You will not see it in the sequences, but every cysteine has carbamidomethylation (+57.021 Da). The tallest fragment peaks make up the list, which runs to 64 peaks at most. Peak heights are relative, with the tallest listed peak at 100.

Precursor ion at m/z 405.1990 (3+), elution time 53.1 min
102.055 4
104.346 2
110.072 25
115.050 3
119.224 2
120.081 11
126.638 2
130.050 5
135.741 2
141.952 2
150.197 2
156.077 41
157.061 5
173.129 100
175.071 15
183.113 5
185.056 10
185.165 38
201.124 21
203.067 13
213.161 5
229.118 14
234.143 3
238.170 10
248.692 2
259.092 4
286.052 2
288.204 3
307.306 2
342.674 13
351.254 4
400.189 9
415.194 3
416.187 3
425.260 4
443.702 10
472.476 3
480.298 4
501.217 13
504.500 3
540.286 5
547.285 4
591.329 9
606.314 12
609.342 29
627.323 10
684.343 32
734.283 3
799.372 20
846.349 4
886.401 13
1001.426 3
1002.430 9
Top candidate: VLDSDGSDRLH 0.99
Modified residues: none | Monoisotopic mass: 1212.5735 Da | Bond coverage: 8 of 10 | Protein: BAR/IMD domain-containing adapter protein 2 (BAIAP2, Q9UQB8) | Protein's organism: Homo sapiens | Precursor neutral mass: 1212.575 Da
Annotated peaks: Imm-H (110.072), y1 (156.077), int. DS-CO (175.071), int. DS-H2O (185.056), a2 (185.165), int. LD-CO (201.124), int. DS (203.067), b2 (213.161), int. LD (229.118), y6²⁺ (342.674), y7²⁺ (400.189), int. GSDR (416.187), y3 (425.260), y8²⁺ (443.702), y9²⁺ (501.217), y4 (540.286), y5 (627.323), y6 (684.343), y7 (799.372), y8 (886.401), y9 (1001.426)

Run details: Organism(s): Homo sapiens. The sample: material: cultured cells; method: SILAC triplex (light, medium, heavy), Q Exactive HCD DDA; mixed cell types: embryonic stem cells, embryonic stem cell-derived MSC, bone marrow-derived MSC; extract: cytosolic protein fraction; fraction: 1. Which fragmentation method? HCD.